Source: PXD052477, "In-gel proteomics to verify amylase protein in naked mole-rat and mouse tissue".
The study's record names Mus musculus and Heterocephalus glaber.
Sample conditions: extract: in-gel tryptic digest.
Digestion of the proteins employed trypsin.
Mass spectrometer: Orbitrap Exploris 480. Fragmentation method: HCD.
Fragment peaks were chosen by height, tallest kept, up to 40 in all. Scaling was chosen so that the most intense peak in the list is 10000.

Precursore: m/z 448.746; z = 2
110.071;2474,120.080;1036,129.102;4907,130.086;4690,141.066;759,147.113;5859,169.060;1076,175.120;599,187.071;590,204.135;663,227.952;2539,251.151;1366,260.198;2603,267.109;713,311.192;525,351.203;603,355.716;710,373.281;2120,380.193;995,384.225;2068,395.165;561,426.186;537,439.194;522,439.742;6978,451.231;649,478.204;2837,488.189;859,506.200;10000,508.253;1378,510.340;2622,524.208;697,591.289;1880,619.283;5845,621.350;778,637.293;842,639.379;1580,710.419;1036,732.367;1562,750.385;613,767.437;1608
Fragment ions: y1+ +K 147.113, y2+ +L 260.198, y3+ +L 373.281, y4+ +H 510.340, y5+ +E 639.379, y6+ +A 710.419, y6++ 355.716, y7+ +G 767.437, y7++ 384.225, b2+ +EG 187.071, b5+ +AEH 524.208, b6+ +L 637.293, b7+ +L 750.385, y1-H2O+ 129.102, y1-NH3+ 130.086, y5-H2O++ 311.192, b2-H2O+ 169.060, b5-H2O+ 506.200, b6-H2O+ 619.283, b7-H2O+ 732.367, parent-H2O++ 439.742, internal HL 251.151, internal EH 267.109, internal EHL 380.193, internal GAEH 395.165, internal AEHL 451.231, imm. H 110.071
What it could be: {"EGAEHLLK": "confident, 99%"}
Formula: C39H65N11O13
Intensity explained: 81%
Bonds covered: 7 of 7
Precursor neutral mass: 895.477 Da